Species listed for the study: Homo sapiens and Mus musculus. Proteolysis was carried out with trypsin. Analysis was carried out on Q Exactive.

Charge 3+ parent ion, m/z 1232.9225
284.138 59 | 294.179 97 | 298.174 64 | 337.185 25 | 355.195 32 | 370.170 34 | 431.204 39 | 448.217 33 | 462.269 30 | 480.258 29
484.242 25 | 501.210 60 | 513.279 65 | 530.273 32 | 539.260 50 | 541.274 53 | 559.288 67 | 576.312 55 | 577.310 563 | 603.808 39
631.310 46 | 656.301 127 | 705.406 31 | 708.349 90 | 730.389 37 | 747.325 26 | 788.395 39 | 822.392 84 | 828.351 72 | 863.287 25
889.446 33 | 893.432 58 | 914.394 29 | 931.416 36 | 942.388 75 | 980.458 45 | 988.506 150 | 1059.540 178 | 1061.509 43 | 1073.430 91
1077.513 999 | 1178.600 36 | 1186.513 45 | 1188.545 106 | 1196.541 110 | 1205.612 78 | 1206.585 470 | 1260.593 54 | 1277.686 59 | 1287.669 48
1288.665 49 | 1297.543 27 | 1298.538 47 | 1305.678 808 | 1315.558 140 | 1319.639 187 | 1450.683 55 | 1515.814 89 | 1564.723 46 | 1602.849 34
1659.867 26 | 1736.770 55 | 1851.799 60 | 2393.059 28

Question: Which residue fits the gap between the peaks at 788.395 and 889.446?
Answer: The interval measures 101.051 and matches threonine (T), residue mass 101.048.

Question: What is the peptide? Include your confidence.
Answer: KIGYNPDTVAFVPISGWN[+0.9840]GDNMLEPSANMPWFK
Certainty: almost certain

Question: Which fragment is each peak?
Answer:
  294.18 y2
  480.26 y3
  577.31 y4
  708.35 y5
  822.39 y6
  893.43 y7
  980.46 y8
  1077.51 y9
  539.26 y9²⁺
  1319.64 y11
  1450.68 y12
  1564.72 y13
  1736.77 y15
  1851.80 y16
  1196.54 y21²⁺
  462.27 b4
  576.31 b5
  337.19 b6²⁺
  788.40 b7
  889.45 b8
  988.51 b9
  1059.54 b10
  530.27 b10²⁺
  603.81 b11²⁺
  1305.68 b12
  1515.81 b14
  1602.85 b15
  1659.87 b16
  1188.55 y10-H2O
  559.29 b5-NH3
  1287.67 b12-H2O
  1288.67 b12-NH3
  1277.69 a12
  284.14 internal PW
  298.17 internal PIS
  355.20 internal PISG
  370.17 internal PSAN
  431.20 internal PWF
  448.22 internal IGYN
  501.21 internal PSANM
  541.27 internal PISGW
  631.31 internal PDTVAF
  656.30 internal PISGWN[+0.9840]

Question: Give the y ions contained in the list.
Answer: y2, y3, y4, y5, y6, y7, y8, y9, y11, y12, y13, y15, y16 and y21.